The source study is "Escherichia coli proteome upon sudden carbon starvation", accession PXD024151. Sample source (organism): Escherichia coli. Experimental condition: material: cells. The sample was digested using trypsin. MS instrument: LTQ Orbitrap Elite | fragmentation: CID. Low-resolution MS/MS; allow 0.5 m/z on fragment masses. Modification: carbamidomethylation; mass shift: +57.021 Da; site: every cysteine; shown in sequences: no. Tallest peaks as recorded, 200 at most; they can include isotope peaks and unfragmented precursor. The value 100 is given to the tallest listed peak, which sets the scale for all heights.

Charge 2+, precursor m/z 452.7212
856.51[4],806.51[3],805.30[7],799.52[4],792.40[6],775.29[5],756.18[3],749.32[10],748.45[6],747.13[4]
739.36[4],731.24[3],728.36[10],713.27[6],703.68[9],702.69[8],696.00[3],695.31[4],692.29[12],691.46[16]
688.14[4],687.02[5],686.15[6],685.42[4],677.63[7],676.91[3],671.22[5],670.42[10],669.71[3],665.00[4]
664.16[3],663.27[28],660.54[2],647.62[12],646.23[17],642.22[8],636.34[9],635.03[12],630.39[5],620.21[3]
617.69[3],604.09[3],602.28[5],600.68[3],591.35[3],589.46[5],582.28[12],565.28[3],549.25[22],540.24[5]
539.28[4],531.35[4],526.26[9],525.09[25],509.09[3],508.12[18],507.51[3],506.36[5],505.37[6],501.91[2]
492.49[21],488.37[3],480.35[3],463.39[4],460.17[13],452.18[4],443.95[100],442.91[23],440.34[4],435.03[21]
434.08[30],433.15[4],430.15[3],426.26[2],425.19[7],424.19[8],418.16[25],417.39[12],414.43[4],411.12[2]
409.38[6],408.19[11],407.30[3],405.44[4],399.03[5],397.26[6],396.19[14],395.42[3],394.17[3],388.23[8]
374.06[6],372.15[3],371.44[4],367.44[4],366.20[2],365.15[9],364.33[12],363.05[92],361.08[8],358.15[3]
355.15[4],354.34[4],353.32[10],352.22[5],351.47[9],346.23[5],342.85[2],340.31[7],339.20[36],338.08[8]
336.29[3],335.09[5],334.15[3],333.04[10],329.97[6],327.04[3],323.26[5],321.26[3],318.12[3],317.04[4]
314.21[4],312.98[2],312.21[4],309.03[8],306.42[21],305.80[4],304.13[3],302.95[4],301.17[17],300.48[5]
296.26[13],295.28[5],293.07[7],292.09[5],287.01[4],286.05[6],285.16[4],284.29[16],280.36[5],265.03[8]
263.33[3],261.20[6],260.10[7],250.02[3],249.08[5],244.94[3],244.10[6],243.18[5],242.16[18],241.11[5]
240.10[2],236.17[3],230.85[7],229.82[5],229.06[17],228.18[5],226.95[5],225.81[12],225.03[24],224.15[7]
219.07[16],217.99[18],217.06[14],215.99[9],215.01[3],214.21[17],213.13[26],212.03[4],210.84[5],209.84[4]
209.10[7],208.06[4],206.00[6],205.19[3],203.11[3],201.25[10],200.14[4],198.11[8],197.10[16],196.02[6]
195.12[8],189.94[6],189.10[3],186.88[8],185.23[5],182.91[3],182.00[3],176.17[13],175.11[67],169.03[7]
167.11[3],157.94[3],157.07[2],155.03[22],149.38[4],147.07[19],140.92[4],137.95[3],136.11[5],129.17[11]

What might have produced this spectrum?
QLNGEGMR
Posterior probability: 99%
Other candidates: none in contention

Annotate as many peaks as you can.
y1 (175.11) | b2-H2O (224.15) | b2-NH3 (225.03) | b2 (242.16) | b3-NH3 (339.20) | y3 (363.05) | b4-NH3 (396.19) | parent-H2O^2 (443.95) | y5 (549.25) | b6-NH3 (582.28) | y6-NH3 (646.23) | y6 (663.27) | y6 13C (664.16)

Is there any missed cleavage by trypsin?
None.

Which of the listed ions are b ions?
b2.

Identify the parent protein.
Selenocysteine-specific elongation factor (selB, P14081), residues 388 to 395.

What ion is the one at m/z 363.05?
Ion y3 is the peak at m/z 363.05: the last 3 residues (GMR), charge 1+.